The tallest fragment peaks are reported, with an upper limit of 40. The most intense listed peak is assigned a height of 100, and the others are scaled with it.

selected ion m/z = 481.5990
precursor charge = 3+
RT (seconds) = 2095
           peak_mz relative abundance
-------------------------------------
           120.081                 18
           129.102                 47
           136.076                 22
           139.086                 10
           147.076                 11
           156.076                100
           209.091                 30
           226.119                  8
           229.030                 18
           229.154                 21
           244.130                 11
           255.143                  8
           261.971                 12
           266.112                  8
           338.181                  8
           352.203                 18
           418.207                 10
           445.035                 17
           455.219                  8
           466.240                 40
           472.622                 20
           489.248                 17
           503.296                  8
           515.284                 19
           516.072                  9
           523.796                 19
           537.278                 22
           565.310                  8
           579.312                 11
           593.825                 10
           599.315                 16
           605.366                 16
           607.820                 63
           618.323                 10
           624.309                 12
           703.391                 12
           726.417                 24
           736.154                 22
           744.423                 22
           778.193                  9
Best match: KRRFDPTQQGPI (very likely, 90%)
Mods: none
Molecular formula: C63H103N21O18
Precursor mass error: -2.6 ppm
Share of listed intensity explained: 23%
Cleavages seen: 4 of 11
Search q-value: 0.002
Precursor neutral mass: 1441.775 Da
Order taken from the database: K1-D5, P6-Q8, P11-I12
Assignments: {"120.081": "imm F", "229.154": "y2", "352.203": "b5++", "515.284": "b8++", "579.312": "b9++", "599.315": "b10-NH3++", "607.820": "b10++", "703.391": "b5"}

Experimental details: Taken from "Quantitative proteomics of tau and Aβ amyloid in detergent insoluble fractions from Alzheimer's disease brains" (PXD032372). This one is from Homo sapiens. Sample details: material: frontal cortex; clinical group: Alzheimer's disease. The digesting enzyme was Lys-N. Acquisition: HCD on Orbitrap Eclipse.